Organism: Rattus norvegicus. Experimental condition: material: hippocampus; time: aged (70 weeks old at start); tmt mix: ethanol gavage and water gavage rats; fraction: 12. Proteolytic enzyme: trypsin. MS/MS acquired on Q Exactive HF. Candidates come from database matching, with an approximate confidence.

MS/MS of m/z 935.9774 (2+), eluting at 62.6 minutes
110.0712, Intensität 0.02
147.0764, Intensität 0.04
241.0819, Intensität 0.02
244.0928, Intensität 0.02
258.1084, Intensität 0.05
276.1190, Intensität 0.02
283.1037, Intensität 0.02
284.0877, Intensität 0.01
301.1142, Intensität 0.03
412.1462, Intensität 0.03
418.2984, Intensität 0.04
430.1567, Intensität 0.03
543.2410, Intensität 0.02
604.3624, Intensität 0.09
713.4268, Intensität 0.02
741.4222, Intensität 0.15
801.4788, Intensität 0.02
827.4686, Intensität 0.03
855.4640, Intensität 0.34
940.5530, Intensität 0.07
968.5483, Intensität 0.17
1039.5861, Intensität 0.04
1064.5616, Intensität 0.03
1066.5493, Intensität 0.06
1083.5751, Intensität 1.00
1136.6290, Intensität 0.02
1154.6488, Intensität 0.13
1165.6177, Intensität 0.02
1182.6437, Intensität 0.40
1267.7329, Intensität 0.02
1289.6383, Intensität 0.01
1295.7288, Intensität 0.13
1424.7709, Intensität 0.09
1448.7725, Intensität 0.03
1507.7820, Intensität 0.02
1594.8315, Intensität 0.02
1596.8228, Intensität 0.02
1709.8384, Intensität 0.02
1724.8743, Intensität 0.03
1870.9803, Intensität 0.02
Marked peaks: b7 (1083.5751), b8 (1182.6437), b5 (855.4640), b6 (968.5483), b4 (741.4222), a8 (1154.6488), b9 (1295.7288), b3 (604.3624), b10 (1424.7709), a6 (940.5530), b7-NH3 (1066.5493), y2-H2O (258.1084), y1 (147.0764), b1 (418.2984), a5 (827.4686), EGN internal (301.1142), b13 (1724.8743), y4-NH3 (430.1567), a4 (713.4268), Imm-H (110.0712), b8-NH3 (1165.6177), a9 (1267.7329), EGN-H2O internal (283.1037), y2 (276.1190), NE internal (244.0928)
Best candidate: (tmtpro)-LGEHNIDVLEGNEQ
Conf.: 99%
Lower-ranked matches: none found
Molecular formula: C73[13C]7H128N20[15N]2O29
Matched intensity: 91%
From protein: Trypsin (P00761)
Neutral mass: 1869.940 Da
Order not shown by the fragments: G2-E3, G11-N12